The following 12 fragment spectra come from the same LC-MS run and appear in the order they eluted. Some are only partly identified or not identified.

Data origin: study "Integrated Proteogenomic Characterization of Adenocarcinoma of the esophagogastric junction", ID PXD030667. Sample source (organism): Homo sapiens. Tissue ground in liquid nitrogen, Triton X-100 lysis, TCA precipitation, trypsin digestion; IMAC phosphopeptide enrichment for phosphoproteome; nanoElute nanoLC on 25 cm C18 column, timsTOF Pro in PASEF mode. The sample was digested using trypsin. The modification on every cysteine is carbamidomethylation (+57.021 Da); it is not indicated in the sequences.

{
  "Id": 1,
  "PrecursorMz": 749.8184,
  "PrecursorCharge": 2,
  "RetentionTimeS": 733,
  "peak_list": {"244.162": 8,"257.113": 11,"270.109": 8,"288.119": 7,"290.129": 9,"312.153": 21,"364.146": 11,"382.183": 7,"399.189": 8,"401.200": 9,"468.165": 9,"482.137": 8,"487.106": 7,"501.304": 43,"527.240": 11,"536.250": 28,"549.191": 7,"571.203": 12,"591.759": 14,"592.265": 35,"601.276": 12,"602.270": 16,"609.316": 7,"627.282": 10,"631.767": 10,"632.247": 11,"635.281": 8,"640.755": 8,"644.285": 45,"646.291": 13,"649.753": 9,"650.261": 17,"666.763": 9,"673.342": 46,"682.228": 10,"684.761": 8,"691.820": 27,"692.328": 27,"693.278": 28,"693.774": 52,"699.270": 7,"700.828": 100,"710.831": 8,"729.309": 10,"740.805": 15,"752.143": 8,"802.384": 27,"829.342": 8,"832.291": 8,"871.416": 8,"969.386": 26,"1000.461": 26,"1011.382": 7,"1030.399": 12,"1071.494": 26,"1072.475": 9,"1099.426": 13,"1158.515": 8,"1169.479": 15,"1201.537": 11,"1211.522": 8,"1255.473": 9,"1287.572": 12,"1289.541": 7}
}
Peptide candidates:
1) LSEAES(+79.97)EGDEKPK, probability 99%
Theoretical neutral mass: 1497.6236 Da | Precursor error: -0.9 ppm | Bonds covered: 9 of 12 | Peptide ends: one end was not made by the enzyme | Order not fixed by the main ion series: G8-D9, E10-K11, P12-K13
Ion assignments: 244.162 [y2] | 288.119 [internal SEA] | 312.153 [b3-H2O] | 401.200 [b4] | 501.304 [y4] | 536.250 [y10-H3PO4++] | 640.755 [y11-H2O++] | 644.285 [y12-H3PO4++] | 649.753 [y11++] | 673.342 [y6] | 684.761 [y12-NH3++] | 693.278 [y12++] | 700.828 [precursor-H3PO4++] | 740.805 [precursor-H2O++] | 802.384 [y7] | 871.416 [y8-H3PO4] | 969.386 [y8] | 1000.461 [y9-H3PO4] | 1071.494 [y10-H3PO4] | 1169.479 [y10] | 1255.473 [b11] | 1287.572 [y12-H3PO4]

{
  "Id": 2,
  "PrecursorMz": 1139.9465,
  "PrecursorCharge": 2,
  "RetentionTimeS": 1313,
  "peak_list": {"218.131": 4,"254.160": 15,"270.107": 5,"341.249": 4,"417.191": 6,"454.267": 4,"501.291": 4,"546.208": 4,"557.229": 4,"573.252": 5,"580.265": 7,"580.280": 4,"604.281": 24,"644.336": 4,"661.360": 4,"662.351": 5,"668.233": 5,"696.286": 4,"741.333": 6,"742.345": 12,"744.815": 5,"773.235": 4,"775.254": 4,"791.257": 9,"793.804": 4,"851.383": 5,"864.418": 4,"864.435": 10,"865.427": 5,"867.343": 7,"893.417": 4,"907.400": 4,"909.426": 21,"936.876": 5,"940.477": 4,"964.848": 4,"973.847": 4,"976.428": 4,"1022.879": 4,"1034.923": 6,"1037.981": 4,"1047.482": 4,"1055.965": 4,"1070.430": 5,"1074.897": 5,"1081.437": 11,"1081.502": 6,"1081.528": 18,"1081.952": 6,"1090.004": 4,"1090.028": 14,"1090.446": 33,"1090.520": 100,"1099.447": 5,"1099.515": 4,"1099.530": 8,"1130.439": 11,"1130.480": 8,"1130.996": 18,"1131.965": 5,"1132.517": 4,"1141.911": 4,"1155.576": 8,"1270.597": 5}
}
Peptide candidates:
1) EYDHMN(+0.98)GSRES(+79.97)PVDCSVSK isolated at M+1, probability 45%
2) EYDHMNGSRES(+79.97)PVDCSVSK isolated at M+2, probability 5%
A deamidated peptide is hard to tell from a heavier isotope of the unmodified one.
Ion assignments for the first candidate: 546.208 [b9++] | 580.280 [y5] | 791.257 [b6] | 867.343 [y15++] | 1022.879 [b17++] | 1090.446 [precursor-H3PO4++] | 1130.439 [precursor-H2O++]

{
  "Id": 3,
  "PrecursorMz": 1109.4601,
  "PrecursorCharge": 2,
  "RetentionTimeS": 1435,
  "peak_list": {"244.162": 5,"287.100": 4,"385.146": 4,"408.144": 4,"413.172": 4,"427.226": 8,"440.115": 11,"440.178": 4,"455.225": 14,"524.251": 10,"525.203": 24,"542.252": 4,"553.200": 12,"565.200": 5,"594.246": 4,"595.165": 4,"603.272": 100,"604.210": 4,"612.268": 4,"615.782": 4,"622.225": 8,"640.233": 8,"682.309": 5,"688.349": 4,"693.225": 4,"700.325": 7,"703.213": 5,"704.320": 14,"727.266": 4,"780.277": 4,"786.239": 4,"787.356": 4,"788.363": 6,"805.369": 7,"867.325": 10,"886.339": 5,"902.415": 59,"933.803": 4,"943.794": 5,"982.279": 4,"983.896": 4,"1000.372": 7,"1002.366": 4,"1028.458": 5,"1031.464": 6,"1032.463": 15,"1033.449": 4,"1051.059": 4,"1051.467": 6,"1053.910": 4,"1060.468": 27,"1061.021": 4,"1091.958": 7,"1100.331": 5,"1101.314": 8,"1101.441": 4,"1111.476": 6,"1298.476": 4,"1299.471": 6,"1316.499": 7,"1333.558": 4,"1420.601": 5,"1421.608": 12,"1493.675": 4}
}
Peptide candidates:
1) T(+79.97)NSGISSASGGSTEPTTPDSER, probability 65%
2) TNS(+79.97)GISSASGGSTEPTTPDSER, probability 35%
Too few site-determining ions to place the modification firmly.
Ion assignments for the first candidate: 440.115 [b4] | 455.225 [b5-H3PO4] | 525.203 [a5] | 542.252 [b6-H3PO4] | 553.200 [b5] | 603.272 [y5] | 622.225 [b6-H2O] | 640.233 [b6] | 700.325 [b8-H3PO4] | 704.320 [y6] | 727.266 [b7] | 787.356 [b9-H3PO4] | 805.369 [y7] | 867.325 [b9-H2O] | 902.415 [y8] | 1031.464 [y9] | 1060.468 [precursor-H3PO4++] | 1298.476 [b14-H2O] | 1299.471 [b14-NH3] | 1316.499 [b14] | 1420.601 [y14]

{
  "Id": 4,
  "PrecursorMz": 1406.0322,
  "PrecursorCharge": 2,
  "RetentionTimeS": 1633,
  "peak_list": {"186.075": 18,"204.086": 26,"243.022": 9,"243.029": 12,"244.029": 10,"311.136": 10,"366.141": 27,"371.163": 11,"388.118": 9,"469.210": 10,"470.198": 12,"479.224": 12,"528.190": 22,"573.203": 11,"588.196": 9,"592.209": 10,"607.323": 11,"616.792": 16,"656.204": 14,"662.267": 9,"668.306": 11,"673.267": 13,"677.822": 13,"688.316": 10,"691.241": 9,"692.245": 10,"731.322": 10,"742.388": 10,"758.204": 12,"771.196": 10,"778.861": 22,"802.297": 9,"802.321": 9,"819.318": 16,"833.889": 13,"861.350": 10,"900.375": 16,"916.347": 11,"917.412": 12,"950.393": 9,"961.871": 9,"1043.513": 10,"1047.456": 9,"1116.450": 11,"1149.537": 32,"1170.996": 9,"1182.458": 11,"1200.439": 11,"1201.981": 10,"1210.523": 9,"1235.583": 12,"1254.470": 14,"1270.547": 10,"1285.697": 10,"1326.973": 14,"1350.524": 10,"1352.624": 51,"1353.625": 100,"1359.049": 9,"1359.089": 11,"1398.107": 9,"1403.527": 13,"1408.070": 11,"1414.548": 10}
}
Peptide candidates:
1) MYMVMEYCVCGMQEMLDS(+79.97)VPEK isolated at M+1, probability 50%
2) MYMVMEYCVCGMQ(+0.98)EMLDS(+79.97)VPEK, probability 5%
A deamidated peptide is hard to tell from a heavier isotope of the unmodified one.
Ion assignments for the first candidate: 802.321 [y13++]

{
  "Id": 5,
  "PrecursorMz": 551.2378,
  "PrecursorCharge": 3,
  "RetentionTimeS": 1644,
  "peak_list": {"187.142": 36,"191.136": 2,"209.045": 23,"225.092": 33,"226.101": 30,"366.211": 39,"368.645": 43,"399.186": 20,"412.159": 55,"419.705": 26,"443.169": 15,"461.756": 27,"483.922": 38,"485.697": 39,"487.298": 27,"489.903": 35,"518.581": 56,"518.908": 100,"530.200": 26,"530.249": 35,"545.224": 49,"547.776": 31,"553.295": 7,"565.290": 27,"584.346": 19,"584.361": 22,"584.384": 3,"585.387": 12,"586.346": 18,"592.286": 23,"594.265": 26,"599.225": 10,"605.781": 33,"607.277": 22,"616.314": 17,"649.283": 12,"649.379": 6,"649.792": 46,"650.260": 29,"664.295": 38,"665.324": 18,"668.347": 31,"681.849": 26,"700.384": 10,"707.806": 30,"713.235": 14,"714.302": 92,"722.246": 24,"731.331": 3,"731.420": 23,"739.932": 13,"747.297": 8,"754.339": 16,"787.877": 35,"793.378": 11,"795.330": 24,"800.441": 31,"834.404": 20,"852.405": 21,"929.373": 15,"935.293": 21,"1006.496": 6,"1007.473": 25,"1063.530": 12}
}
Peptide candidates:
1) SHMSSSHS(+79.97)FPQLAR, probability 40%
2) SHMSSS(+79.97)HSFPQLAR, probability 40%
3) SHMSS(+79.97)SHSFPQLAR, probability 5%
4) SHMS(+79.97)SSHSFPQLAR, probability 5%
Too few site-determining ions to place the modification firmly.
Ion assignments for the first candidate: 366.211 [y6++] | 368.645 [b7-H2O++] | 412.159 [b8-H3PO4++] | 443.169 [b4] | 485.697 [b9-H3PO4++] | 487.298 [y4] | 518.581 [precursor-H3PO4+++] | 530.200 [b5] | 545.224 [precursor-H2O+++] | 584.346 [y5] | 599.225 [b6-H2O] | 665.324 [y12-H3PO4++] | 714.302 [y12++] | 731.420 [y6] | 800.441 [y7-H3PO4]

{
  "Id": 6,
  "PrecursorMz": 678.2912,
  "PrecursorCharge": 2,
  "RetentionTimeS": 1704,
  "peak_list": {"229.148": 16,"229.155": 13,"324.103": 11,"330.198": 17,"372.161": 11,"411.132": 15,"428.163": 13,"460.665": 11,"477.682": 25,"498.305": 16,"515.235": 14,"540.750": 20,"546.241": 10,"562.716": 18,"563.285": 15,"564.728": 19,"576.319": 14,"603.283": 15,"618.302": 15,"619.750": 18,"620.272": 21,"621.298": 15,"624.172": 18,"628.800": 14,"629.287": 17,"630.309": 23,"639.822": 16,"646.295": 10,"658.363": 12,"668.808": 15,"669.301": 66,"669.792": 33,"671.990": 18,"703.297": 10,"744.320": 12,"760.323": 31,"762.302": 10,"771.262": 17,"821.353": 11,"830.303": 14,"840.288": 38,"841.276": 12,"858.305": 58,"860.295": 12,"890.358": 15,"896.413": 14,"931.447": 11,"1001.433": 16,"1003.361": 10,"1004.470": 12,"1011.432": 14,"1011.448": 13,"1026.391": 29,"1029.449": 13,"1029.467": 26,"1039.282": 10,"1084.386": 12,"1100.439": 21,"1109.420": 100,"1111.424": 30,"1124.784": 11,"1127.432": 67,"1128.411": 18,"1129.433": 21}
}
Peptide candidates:
1) RS(+79.97)SDTSGSPATPL, probability 30%
2) RSSDTS(+79.97)GSPATPL, probability 30%
3) RSSDT(+79.97)SGSPATPL, probability 20%
4) RSS(+79.97)DTSGSPATPL, probability 15%
Too few site-determining ions to place the modification firmly.
Ion assignments for the first candidate: 229.155 [y2] | 324.103 [b2] | 330.198 [y3] | 411.132 [b3] | 515.235 [b11-H3PO4++] | 669.301 [precursor-H2O++] | 669.792 [precursor-NH3++] | 760.323 [b8-H3PO4] | 771.262 [b7] | 830.303 [a8] | 840.288 [b8-H2O] | 841.276 [b8-NH3] | 858.305 [b8] | 1026.391 [b10] | 1029.467 [b11-H3PO4] | 1109.420 [b11-H2O] | 1127.432 [b11]

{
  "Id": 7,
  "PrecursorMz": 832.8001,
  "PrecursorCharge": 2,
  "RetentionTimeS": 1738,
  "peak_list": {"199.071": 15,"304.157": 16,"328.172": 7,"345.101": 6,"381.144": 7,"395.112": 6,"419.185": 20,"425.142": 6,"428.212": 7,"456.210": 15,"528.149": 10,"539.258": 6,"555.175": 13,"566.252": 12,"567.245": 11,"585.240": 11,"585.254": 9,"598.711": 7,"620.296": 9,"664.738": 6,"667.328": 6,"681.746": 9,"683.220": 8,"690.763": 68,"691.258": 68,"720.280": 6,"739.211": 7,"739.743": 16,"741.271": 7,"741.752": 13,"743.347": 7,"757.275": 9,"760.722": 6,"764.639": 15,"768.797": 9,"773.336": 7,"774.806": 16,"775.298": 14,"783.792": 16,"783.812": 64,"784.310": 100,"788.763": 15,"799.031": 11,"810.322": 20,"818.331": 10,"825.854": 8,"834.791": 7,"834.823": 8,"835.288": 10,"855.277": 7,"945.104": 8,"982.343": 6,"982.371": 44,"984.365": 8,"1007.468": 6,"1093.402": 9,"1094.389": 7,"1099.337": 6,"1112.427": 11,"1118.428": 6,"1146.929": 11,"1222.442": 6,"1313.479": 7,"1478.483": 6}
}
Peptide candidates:
1) SVAS(+79.97)EEGDEDFDER, probability 99%
Theoretical neutral mass: 1663.5887 Da | Precursor error: -1.8 ppm | Bonds covered: 7 of 13 | Peptide ends: one end was not made by the enzyme | Order not fixed by the main ion series: S1-V2, A3-S4, G7-D8, E9-D10, E13-R14
Ion assignments: 304.157 [y2] | 419.185 [y3] | 425.142 [b4] | 456.210 [b5-H3PO4] | 566.252 [y4] | 585.254 [b6-H3PO4] | 683.220 [b6] | 690.763 [y12-H3PO4++] | 739.743 [y12++] | 783.812 [precursor-H3PO4++] | 784.310 [precursor-H3PO4++ 13C] | 810.322 [y6] | 855.277 [b8] | 982.371 [y8] | 1093.402 [y9-H2O] | 1094.389 [y9-NH3] | 1099.337 [b10] | 1222.442 [y10-H2O] | 1478.483 [y12]

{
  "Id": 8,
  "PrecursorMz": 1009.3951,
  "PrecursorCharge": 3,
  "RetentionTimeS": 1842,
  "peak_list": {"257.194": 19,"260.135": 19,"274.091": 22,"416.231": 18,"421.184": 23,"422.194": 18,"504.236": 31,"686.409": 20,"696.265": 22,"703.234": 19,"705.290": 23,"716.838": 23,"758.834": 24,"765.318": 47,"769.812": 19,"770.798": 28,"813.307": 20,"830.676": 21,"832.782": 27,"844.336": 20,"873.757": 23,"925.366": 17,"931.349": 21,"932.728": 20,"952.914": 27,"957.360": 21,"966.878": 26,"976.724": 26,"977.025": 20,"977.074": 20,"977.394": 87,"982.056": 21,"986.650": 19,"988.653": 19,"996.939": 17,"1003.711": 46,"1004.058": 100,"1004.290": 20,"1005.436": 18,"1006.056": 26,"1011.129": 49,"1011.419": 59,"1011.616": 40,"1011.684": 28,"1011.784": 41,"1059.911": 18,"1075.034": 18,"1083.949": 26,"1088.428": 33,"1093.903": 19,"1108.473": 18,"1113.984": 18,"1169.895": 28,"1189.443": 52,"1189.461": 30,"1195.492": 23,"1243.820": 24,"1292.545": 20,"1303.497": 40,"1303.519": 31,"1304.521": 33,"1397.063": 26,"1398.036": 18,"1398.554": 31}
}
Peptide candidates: not identified

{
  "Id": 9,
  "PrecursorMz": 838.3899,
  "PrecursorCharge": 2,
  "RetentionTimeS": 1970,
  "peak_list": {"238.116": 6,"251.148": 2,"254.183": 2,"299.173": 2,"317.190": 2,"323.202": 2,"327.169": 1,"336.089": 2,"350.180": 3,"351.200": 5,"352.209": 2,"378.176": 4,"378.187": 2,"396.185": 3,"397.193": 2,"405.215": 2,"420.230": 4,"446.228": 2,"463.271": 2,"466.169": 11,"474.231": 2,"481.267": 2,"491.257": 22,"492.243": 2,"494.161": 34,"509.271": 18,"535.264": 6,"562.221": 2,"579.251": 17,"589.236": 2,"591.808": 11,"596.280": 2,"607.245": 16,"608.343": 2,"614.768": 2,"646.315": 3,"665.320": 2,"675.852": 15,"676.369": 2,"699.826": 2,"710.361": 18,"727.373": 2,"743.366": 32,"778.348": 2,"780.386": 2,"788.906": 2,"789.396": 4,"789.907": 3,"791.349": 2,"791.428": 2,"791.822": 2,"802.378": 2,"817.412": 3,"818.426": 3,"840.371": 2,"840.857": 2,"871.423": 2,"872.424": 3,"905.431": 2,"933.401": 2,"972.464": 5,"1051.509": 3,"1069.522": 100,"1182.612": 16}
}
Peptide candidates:
1) ASS(+79.97)PALPTQPAEEAAR, probability 95%
Theoretical neutral mass: 1674.7614 Da | Precursor error: +2.3 ppm | Bonds covered: 9 of 15 | Peptide ends: one end was not made by the enzyme | Order not fixed by the main ion series: A1-S3, P4-A5, A11-E12, A14-R16
Ion assignments: 317.190 [y3] | 396.185 [b5-H3PO4] | 446.228 [y4] | 466.169 [a5] | 494.161 [b5] | 509.271 [b6-H3PO4] | 535.264 [y10++] | 579.251 [a6] | 589.236 [b6-H2O] | 591.808 [y11++] | 607.245 [b6] | 646.315 [y6] | 675.852 [y13++] | 710.361 [y14-H3PO4++] | 743.366 [y7] | 789.396 [precursor-H3PO4++] | 871.423 [y8] | 933.401 [b9] | 972.464 [y9] | 1051.509 [y10-H2O] | 1069.522 [y10] | 1182.612 [y11]

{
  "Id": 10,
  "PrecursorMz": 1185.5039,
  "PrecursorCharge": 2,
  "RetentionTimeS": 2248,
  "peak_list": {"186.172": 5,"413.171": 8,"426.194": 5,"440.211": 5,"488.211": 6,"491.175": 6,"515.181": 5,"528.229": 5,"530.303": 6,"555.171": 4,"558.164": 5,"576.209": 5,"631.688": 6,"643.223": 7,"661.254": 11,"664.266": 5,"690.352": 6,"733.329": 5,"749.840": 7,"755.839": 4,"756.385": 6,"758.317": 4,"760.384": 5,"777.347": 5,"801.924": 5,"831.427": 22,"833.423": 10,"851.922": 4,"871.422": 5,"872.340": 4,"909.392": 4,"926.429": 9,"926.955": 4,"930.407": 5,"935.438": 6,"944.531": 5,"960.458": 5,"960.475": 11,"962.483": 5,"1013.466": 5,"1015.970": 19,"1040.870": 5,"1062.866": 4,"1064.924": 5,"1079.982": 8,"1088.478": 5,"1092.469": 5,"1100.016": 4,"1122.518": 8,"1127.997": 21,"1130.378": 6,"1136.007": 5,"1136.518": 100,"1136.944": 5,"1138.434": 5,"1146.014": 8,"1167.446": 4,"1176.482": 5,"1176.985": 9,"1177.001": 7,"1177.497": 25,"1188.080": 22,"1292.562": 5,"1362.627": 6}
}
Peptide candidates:
1) N(+0.98)GS(+79.97)YQGALHNASEEATEQNIR, probability 75%
Ion assignments: 530.303 [y4] | 661.254 [b7-H3PO4] | 749.840 [y13++] | 760.384 [y6] | 831.427 [y7] | 960.475 [y8] | 1015.970 [y18++] | 1127.997 [y20++] | 1136.518 [precursor-H3PO4++] | 1176.482 [precursor-H2O++] | 1176.985 [precursor-NH3++]

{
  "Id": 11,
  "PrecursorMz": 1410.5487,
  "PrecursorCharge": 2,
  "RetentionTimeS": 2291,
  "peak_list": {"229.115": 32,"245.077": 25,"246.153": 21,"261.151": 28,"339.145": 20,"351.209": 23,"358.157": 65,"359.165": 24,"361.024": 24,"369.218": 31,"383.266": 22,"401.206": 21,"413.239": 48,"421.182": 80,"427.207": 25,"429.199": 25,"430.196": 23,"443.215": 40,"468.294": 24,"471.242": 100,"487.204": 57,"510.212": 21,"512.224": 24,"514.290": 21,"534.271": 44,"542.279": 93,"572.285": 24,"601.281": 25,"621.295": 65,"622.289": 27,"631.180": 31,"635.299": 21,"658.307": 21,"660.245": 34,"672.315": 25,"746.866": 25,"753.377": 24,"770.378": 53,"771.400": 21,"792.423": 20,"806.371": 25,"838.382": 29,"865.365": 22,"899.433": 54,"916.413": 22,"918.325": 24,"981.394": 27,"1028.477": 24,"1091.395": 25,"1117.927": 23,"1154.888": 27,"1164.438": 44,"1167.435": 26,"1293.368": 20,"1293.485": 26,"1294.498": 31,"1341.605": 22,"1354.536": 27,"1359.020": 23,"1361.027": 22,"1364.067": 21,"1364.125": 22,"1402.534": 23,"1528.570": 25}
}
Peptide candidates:
1) VEELAVEEEDSQAEDS(+79.97)DEDSLCNK, probability 99%
Theoretical neutral mass: 2819.0852 Da | Precursor error: -0.8 ppm | Bonds covered: 13 of 23 | Peptide ends: one end was not made by the enzyme | Order not fixed by the main ion series: V6-E7, D10-D17, E18-D19, N23-K24
Ion assignments: 229.115 [b2] | 261.151 [y2] | 358.157 [b3] | 413.239 [internal ELAV] | 421.182 [y3] | 471.242 [b4] | 534.271 [y4] | 542.279 [b5] | 621.295 [y5] | 770.378 [b7] | 865.365 [y7] | 899.433 [b8] | 1028.477 [b9] | 1164.438 [y10-H3PO4] | 1293.485 [y11-H3PO4] | 1294.498 [y11-H3PO4 13C] | 1361.027 [y23++]

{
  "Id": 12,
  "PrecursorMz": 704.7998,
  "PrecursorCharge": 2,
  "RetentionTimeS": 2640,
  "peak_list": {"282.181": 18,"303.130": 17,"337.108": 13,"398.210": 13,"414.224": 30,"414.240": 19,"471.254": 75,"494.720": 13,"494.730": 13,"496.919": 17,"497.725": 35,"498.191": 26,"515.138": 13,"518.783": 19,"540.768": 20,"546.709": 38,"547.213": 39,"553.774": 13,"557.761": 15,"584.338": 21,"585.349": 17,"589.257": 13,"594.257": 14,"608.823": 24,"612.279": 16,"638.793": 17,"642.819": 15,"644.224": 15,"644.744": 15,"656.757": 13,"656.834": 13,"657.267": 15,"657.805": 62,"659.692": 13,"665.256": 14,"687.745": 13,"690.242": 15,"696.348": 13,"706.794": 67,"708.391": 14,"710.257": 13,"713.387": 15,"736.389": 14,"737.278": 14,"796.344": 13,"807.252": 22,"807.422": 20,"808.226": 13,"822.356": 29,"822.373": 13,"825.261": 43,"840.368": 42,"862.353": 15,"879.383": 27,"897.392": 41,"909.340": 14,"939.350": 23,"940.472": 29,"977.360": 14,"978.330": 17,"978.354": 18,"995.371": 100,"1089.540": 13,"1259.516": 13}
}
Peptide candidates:
1) SNTS(+79.97)PEELGPLAN, probability 85%
Theoretical neutral mass: 1407.5919 Da | Precursor error: -4.9 ppm | Bonds covered: 5 of 12 | Peptide ends: one end was not made by the enzyme | Order not fixed by the main ion series: S1-T3, S4-E6, P10-N13
Ion assignments: 282.181 [internal PLA] | 303.130 [b3] | 414.240 [y4] | 471.254 [y5] | 584.338 [y6] | 696.348 [y7-NH3] | 713.387 [y7] | 807.252 [b7-H2O] | 808.226 [b7-NH3] | 825.261 [b7] | 840.368 [b8-H3PO4] | 897.392 [b9-H3PO4] | 977.360 [b9-H2O] | 978.354 [b9-NH3] | 995.371 [b9] | 1259.516 [b12-NH3]